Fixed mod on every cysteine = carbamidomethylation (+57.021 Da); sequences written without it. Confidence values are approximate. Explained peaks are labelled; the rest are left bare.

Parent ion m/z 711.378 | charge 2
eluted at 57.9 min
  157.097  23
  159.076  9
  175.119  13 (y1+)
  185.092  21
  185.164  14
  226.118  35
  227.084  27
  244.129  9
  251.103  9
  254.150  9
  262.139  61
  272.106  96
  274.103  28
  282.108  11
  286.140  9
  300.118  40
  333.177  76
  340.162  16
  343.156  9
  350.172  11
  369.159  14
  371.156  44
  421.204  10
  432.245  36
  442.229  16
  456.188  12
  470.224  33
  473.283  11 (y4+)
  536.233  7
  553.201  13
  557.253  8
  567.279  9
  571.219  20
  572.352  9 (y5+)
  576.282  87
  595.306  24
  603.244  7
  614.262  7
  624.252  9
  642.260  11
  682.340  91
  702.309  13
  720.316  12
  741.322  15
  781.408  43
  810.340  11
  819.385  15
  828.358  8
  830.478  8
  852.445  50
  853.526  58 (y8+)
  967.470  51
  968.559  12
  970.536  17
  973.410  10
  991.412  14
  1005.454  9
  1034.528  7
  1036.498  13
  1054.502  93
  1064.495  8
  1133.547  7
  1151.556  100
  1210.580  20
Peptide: NDPQNPALVGLQR - 90%
PTMs: none
Elemental formula: C60H100N20O20
Matched intensity: 6%
Cleavages seen: 4 of 12
Organism: Cupriavidus metallidurans
Measured neutral mass: 1420.741 Da
Residues the ladder does not order: N1-N5, P6-L8, G10-Q12

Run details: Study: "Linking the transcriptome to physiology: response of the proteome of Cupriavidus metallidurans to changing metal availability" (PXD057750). Organism(s): Cupriavidus metallidurans CH34. Sample conditions: medium: Tris-buffered mineral salt medium with sodium gluconate. Digest: trypsin. MS2 spectra: HCD, acquired on Orbitrap Exploris 480.